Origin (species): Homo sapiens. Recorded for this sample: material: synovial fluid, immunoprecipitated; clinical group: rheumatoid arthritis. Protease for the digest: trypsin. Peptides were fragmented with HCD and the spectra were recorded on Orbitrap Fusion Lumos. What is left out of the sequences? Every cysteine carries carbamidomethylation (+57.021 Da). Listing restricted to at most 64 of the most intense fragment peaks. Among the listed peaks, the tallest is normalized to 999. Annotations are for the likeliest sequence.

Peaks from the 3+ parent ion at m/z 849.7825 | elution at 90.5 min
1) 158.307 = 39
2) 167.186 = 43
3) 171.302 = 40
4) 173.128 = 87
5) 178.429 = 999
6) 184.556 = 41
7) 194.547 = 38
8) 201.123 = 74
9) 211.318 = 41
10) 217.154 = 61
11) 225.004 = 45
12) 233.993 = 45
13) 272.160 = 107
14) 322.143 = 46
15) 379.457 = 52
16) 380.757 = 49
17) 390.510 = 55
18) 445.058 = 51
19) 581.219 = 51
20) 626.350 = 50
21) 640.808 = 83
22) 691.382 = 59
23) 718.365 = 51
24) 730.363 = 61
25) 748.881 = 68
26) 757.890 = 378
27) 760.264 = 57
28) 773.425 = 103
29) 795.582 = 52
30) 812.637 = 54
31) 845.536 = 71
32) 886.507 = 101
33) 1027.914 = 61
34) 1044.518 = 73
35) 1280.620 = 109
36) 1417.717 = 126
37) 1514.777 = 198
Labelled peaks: 217.154: y(2) | 1417.717: y(14) | 1514.777: y(15) | 757.890: y(15) 2+ | 201.123: b(2) | 272.160: b(3) | 626.350: b(7) | 773.425: b(8) | 886.507: b(9) | 748.881: y(15)-H2O 2+ | 173.128: a(2) | 691.382: int(PSVFIF)
Assignment: TVAAPSVFIFPPSDEQLKSGTASVV
Assignment confidence: 0.90
Chemical formula: C116H183N27O37
Precursor error: -0.5 ppm
Explained intensity: 38%
Observed mass: 2546.326 Da
Termini: one end was not made by the enzyme
Residues the ladder does not order: T1-V2, A4-V7, P12-S23